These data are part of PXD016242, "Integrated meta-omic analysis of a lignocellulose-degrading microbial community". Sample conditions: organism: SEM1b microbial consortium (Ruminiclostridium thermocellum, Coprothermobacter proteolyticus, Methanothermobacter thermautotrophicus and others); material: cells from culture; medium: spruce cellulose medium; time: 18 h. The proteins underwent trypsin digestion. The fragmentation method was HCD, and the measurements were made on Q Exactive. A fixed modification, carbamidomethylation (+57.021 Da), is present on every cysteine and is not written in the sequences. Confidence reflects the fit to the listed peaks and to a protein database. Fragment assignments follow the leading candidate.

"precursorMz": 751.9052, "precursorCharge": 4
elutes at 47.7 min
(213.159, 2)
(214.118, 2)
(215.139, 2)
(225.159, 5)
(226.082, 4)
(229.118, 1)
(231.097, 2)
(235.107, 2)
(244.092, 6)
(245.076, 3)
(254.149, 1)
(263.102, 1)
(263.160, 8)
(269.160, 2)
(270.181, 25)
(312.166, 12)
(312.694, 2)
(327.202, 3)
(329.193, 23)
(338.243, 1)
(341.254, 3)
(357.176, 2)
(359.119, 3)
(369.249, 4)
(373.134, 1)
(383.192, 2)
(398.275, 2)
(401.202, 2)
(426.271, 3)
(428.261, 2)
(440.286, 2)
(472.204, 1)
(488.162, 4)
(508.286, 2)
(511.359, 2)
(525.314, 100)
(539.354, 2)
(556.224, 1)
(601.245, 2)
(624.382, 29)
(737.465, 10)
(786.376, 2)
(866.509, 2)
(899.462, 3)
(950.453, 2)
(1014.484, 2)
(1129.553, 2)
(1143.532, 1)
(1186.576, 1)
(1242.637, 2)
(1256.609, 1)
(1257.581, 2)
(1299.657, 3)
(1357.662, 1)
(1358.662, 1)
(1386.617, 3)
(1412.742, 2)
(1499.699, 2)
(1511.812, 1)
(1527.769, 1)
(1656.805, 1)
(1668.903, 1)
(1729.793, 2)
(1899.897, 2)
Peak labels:
y(3) +PGR: 329.193
y(4) +V: 428.261
y(5) +P: 525.314
y(5)++: 263.160
y(6) +V: 624.382
y(6)++: 312.694
y(7) +I: 737.465
y(8) +E: 866.509
b(3) +GVL: 270.181
b(4) +V: 369.249
b(5) +G: 426.271
b(6) +L: 539.354
y(3)-NH3: 312.166
y(5)-NH3: 508.286
a(4): 341.254
a(5): 398.275
a(6): 511.359
internal VL: 213.159
internal LT: 215.139
internal EN-H2O: 226.082
internal EV: 229.118
internal TE: 231.097
internal EN: 244.092
internal DE: 245.076
internal VPG: 254.149
internal NEI: 357.176
internal DEN: 359.119
internal ENE: 373.134
internal GLTE: 401.202
internal IDEN: 472.204
internal DENE: 488.162
Candidate: GVLVGLTEIGEVHSYIIDENEIVPVPGR
Confidence: 90%
Mods: none | Theoretical neutral mass: 3003.5917 Da | Precursor error: -0.0 ppm | Explained intensity: 81% | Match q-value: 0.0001 | Organism: Acetivibrio thermocellus | Measured neutral mass: 3003.592 Da | Residues whose order the peaks leave open: G1-L3, T7-N20, P26-R28